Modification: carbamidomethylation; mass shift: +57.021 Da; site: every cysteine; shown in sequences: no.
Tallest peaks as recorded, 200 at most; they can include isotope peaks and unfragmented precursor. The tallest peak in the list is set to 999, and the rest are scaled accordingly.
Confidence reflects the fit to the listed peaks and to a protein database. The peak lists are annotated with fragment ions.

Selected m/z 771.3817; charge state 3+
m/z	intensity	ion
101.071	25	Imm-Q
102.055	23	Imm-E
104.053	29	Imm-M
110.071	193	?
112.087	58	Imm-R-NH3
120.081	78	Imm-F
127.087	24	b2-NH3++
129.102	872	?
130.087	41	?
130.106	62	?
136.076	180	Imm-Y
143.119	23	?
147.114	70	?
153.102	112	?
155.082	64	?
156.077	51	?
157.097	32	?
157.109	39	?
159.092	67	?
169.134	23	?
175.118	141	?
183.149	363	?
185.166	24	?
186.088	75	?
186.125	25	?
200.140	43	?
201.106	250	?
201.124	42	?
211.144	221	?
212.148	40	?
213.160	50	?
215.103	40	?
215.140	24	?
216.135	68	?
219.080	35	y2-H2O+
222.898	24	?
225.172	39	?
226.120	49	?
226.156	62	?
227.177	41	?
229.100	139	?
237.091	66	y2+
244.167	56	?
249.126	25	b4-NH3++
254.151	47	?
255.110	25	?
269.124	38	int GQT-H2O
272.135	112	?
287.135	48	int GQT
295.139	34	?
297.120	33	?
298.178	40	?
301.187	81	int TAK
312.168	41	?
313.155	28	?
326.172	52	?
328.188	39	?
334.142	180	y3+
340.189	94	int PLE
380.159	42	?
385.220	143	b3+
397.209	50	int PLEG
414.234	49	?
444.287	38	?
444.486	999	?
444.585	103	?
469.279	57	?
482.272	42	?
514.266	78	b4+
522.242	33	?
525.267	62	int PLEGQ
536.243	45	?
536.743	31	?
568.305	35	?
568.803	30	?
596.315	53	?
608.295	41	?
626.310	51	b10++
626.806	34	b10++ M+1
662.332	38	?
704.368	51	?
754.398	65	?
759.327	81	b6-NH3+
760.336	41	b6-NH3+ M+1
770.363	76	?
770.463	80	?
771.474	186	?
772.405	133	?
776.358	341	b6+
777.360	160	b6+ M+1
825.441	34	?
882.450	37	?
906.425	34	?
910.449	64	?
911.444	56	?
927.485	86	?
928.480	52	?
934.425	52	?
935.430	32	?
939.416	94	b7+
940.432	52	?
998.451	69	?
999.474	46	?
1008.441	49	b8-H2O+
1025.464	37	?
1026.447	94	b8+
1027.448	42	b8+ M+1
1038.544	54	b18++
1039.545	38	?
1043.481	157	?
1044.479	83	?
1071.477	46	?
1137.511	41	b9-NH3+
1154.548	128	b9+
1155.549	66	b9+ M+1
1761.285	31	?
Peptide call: RIDEFDYSKPLEGQTAKPMS
Match confidence: fairly high, 90%
Elemental formula: C101H158N26O34S
Error: +3.4 ppm
Share of listed intensity explained: 27%
Source protein: Succinate dehydrogenase flavoprotein subunit 1 SDH1 (CSKR_112810, A0A8T1MTS0)
Organism: Clonorchis sinensis
Observed mass: 2311.123 Da

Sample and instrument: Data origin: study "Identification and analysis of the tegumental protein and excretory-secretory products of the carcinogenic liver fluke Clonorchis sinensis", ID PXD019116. The study covers Rattus norvegicus and Clonorchis sinensis. Sample conditions: time: adult stage. The digesting enzyme was trypsin. What were the spectra measured on? LTQ Orbitrap Elite.